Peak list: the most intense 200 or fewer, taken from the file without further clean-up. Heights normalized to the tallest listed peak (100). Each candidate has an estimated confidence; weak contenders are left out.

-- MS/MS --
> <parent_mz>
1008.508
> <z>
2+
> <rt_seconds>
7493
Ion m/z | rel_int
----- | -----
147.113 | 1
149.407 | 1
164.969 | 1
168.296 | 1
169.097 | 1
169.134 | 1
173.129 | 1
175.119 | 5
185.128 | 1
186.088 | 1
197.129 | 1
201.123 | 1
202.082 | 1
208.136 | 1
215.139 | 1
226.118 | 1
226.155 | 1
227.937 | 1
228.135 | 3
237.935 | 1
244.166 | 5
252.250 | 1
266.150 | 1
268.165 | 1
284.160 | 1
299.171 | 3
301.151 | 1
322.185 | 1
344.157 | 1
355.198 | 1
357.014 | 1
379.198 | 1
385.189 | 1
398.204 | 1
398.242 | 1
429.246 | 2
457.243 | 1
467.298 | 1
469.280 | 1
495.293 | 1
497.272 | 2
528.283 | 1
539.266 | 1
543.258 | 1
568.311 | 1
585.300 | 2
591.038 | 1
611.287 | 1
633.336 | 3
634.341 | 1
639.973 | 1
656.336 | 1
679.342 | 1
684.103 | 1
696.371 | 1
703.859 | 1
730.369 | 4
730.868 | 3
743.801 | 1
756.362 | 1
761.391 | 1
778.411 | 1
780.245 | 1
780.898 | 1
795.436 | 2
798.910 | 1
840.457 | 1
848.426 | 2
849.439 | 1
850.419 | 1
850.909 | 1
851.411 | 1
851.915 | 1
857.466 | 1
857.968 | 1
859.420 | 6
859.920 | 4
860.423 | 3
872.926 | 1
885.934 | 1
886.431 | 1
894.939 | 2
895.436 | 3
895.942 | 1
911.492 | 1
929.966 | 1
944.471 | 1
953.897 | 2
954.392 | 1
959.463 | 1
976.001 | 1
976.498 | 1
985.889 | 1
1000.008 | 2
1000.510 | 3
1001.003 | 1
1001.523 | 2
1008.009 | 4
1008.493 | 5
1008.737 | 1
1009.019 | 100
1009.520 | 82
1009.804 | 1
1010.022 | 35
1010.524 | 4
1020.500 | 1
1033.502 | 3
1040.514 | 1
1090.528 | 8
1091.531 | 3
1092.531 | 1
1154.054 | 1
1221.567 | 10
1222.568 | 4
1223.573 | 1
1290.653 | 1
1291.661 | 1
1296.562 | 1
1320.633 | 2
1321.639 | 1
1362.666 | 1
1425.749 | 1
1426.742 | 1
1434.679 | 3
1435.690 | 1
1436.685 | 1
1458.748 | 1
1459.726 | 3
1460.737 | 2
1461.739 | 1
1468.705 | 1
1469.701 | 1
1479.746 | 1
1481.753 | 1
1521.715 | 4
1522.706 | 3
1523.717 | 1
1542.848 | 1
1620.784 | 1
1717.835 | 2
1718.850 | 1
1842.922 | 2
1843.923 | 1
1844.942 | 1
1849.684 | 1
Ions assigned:
ion	m/z
y1+	147.113
internal AP	169.097
internal PV-CO	169.134
internal NA	186.088
internal PV	197.129
internal SN	202.082
internal QP	226.118
y2-H2O+	226.155
b2+	228.135
y2+	244.166
internal PVS-H2O	266.150
internal APV	268.165
internal PVS	284.160
b3+	299.171
internal VSN	301.151
internal QSQ	344.157
y3-NH3+	355.198
b4-NH3+	379.198
internal PVSN	398.204
y4+	429.246
a5+	467.298
b5+	495.293
internal PVSNV	497.272
y12++	611.287
y6+	633.336
y6+ M+1	634.341
b7-NH3+	679.342
b7+	696.371
y7+	761.391
b8-NH3+	778.411
b8+	795.436
y8+	848.426
y17-H2O++	850.419
y17-NH3++	850.909
y17-NH3++ M+1	851.411
y17-NH3++ M+2	851.915
y17++	859.420
y17++ M+1	859.920
y17++ M+2	860.423
y18-H2O++	885.934
y18-NH3++	886.431
y18++	894.939
y18++ M+1	895.436
y18++ M+2	895.942
y9-NH3+	959.463
y10+	1033.502
b11+	1040.514
y11+	1090.528
y11+ M+1	1091.531
y11+ M+2	1092.531
y12+	1221.567
y12+ M+1	1222.568
y12+ M+2	1223.573
y13+	1320.633
y13+ M+1	1321.639
y14+	1434.679
y14+ M+1	1435.690
y14+ M+2	1436.685
y15+	1521.715
y15+ M+1	1522.706
y15+ M+2	1523.717
y16+	1620.784
y17+	1717.835
y17+ M+1	1718.850
Candidate: LNAPVSNVMGGQSQGFGQPK (0.90)
Modified residues: none

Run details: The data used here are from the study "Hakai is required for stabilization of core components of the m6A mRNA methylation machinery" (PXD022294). In terms of species, the sample is from Drosophila melanogaster. Experimental condition: strain: S2R+; material: cells; genotype: control knockdown (lacZ dsRNA). Digestion protease: trypsin. Instrument and fragmentation method: Q Exactive Plus, HCD.